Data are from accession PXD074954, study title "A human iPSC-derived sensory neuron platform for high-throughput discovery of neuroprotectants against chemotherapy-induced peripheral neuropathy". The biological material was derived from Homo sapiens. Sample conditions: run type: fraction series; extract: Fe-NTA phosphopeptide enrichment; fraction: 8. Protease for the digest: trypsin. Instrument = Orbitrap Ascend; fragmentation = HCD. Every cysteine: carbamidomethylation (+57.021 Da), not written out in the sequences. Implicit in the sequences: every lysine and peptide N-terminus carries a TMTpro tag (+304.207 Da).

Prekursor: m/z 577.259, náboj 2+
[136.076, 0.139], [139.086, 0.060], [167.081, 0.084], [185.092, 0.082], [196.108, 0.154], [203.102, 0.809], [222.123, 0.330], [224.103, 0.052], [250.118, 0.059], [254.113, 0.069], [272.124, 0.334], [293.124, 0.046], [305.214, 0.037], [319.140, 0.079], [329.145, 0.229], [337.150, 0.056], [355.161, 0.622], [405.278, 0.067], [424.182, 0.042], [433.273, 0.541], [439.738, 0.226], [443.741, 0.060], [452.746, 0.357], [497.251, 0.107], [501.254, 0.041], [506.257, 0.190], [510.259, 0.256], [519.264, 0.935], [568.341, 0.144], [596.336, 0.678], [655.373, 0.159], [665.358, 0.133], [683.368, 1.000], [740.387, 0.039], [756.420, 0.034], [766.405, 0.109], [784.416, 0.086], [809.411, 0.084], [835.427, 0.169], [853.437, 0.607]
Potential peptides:
1) QYSTS[+79.9663]PS, 98%
Modifications: phosphorylation on S5; Calculated mass: 1152.5025 Da; Matched intensity: 53%; Bond coverage: 5 of 6; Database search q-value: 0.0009; Order not fixed by the main ion series: P6-S7
Ions assigned: y2 = 203.102, b1 = 433.273, b2 = 596.336, b3 = 683.368, b4 = 784.416, y2-H2O = 185.092, y3-H3PO4 = 272.124, b3-H2O = 665.358, b4-H2O = 766.405, b5-H3PO4 = 853.437, a1 = 405.278, a2 = 568.341, a3 = 655.373, a4 = 756.420, imm Y = 136.076, intact tag = 305.214